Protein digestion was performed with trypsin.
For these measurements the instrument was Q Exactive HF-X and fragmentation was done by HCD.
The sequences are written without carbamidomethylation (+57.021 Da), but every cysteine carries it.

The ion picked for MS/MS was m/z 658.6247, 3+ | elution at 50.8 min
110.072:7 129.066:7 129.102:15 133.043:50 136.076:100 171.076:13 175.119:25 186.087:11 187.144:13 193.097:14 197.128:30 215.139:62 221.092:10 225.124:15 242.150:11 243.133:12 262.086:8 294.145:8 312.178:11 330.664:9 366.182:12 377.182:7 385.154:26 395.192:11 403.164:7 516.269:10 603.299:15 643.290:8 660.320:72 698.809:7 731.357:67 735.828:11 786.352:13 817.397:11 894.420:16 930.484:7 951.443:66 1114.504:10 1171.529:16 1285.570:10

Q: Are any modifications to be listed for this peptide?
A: No modification to report.

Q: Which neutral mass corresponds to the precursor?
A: 1972.852 Da, which is the difference m/z − 1.00728 multiplied by 3.

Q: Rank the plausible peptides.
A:
1. ELCTGQNGYGYAGSGFHR: secure, 99%

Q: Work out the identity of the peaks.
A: y1 at 175.119, y2 at 312.178, y4 at 516.269, y5 at 603.299, y6 at 660.320, y6++ at 330.664, y7 at 731.357, y7++ at 366.182, y8 at 894.420, y9 at 951.443, y10 at 1114.504, y11 at 1171.529, y12 at 1285.570, y12++ at 643.290, y14++ at 735.828, y15++ at 786.352, b2 at 243.133, b3 at 403.164, y13-NH3++ at 698.809, b2-H2O at 225.124, b3-H2O at 385.154, a2 at 215.139, internal-AG at 129.066, internal-GQ at 186.087, internal-GY-CO at 193.097, internal-GY at 221.092, internal-CT at 262.086, imm H at 110.072, imm C(cam) at 133.043, imm Y at 136.076

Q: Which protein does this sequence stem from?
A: Peptidyl-prolyl cis-trans isomerase (A0A0F7SEU3), residues 36 to 53.

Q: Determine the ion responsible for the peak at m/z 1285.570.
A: The peak at m/z 1285.570 comes from y12, that is, the last 12 residues (NGYGYAGSGFHR), charge 1+.